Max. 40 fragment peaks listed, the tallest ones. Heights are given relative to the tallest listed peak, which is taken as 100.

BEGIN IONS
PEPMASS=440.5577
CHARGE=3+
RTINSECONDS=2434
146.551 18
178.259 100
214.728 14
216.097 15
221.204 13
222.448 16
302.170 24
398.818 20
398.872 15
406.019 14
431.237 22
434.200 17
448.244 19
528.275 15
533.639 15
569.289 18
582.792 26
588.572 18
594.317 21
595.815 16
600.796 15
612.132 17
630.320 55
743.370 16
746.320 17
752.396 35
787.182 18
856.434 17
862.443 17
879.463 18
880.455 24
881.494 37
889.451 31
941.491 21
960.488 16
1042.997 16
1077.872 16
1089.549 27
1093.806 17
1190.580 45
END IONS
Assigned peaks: 216.097 b2, 448.244 y4, 569.289 z5, 594.317 c5, 743.370 y7, 752.396 c7, 889.451 c8, 941.491 z9, 960.488 c9, 1089.549 c10, 1190.580 c11
Rank 1: NTFTITGHAETK
ID confidence: almost certain, 99%
Not ruled out: none
Calculated mass: 1318.6517 Da
Precursor error: -0.3 ppm
Matched intensity: 29%
Backbone bonds with an ion: 8 of 11
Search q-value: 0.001
Order not shown by the fragments: N1-T2, T4-I5, T6-G7

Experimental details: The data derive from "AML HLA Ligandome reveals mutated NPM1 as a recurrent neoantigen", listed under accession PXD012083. The sample originates from Homo sapiens. Sample details: clinical group: acute myeloid leukemia; extract: HLA-bound peptides (immunoprecipitation). Undigested sample; no protease applied. For these spectra the fragmentation method was EThcD.